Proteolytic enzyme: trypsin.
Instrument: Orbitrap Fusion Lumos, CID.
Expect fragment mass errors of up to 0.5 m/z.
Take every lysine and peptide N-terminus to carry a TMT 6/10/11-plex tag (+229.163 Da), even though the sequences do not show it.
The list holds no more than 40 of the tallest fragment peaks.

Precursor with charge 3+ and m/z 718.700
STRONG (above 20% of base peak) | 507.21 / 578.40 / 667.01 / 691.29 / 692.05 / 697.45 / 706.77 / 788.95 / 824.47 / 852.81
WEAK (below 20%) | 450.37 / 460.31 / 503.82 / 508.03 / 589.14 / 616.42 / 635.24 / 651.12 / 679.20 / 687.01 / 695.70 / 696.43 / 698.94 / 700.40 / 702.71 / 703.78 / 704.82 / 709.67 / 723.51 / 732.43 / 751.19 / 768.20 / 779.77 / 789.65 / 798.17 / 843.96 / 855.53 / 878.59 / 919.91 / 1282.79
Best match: VFM[+15.9949]QPASEGTGIIAGGAM[+15.9949]R
P(correct): 0.90
Modifications: oxidation on M3 and oxidation on M18 | Calculated monoisotopic mass: 2153.0812 Da | Intensity explained: 48% | Measured neutral mass: 2153.078 Da | Order taken from the database: V1-Q4, P5-A6, E8-I12, G16-R19
Interpreted peaks: 824.47 b14++; 667.01 b11-H2O++; 788.95 b13++; 507.21 y5; 691.29 y7; 578.40 y6; 852.81 b15++; 732.43 b12++; 751.19 b4; 450.37 y4; 843.96 b15-H2O++; 503.82 b7++; 702.71 y15++; 460.31 b6++; 508.03 y5 isotope